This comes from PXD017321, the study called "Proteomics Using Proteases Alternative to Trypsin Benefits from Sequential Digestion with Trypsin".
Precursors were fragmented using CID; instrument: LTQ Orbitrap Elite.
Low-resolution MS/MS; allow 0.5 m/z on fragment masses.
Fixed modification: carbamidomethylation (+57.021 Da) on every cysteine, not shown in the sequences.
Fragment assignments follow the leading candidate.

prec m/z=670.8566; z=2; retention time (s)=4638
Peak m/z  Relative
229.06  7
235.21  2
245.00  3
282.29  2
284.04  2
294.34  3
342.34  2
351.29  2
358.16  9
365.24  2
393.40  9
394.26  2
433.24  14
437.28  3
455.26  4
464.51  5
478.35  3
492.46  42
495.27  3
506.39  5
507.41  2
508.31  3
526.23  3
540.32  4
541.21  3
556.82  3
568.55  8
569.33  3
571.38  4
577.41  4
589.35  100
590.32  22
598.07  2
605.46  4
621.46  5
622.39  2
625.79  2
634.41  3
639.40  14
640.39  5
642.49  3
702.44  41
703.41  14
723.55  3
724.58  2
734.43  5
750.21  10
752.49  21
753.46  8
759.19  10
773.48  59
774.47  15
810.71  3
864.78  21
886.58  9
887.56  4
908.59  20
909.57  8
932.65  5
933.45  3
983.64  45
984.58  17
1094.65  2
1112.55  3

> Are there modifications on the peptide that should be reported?
Nope.

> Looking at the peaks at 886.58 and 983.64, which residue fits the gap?
Gap of 97.06 observed, consistent with residue mass 97.05 for proline (P).

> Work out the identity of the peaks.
{"235.21": "y2", "433.24": "y4", "589.35": "y5", "702.44": "y6", "773.48": "y7", "886.58": "y8", "983.64": "y9", "492.46": "y9(2+)", "556.82": "y10(2+)", "358.16": "b3", "455.26": "b4", "639.40": "b6", "752.49": "b7", "908.59": "b8", "571.38": "y5-H2O", "1094.65": "y10-H2O", "437.28": "b4-H2O", "621.46": "b6-H2O", "734.43": "b7-H2O", "540.32": "a5", "590.32": "y5 M+1", "622.39": "b6-H2O M+1", "640.39": "b6 M+1", "703.41": "y6 M+1", "753.46": "b7 M+1", "774.47": "y7 M+1", "887.56": "y8 M+1", "909.57": "b8 M+1", "984.58": "y9 M+1"}

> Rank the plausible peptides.
LDEPIAIRPTSE [99%]

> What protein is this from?
Putative proline--tRNA ligase C19C7.06 (prs1, O60155), residues 303 to 314.

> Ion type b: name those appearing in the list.
b3, b4, b6, b7 and b8.